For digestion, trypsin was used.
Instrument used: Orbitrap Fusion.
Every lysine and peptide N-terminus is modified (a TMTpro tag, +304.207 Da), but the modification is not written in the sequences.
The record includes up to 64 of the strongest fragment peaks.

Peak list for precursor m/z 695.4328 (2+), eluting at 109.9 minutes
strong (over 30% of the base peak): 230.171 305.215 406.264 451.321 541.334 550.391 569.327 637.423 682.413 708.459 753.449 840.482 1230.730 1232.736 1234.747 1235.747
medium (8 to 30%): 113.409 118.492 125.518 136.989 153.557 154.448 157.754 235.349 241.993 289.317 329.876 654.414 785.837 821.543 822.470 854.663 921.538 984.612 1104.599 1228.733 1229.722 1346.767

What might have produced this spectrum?
TYLASVK
Match confidence: very strong, 99%

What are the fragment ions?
[(451.321, "y1"), (753.449, "b4"), (569.327, "b2"), (406.264, "b1"), (682.413, "b3"), (637.423, "y3"), (840.482, "b5"), (708.459, "y4"), (305.215, "tag ion"), (541.334, "a2"), (550.391, "y2"), (822.470, "b5-H2O"), (921.538, "b6-H2O"), (654.414, "a3"), (821.543, "y5"), (984.612, "y6")]

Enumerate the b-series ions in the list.
b1, b2, b3, b4 and b5.

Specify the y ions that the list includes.
y1, y2, y3, y4, y5 and y6.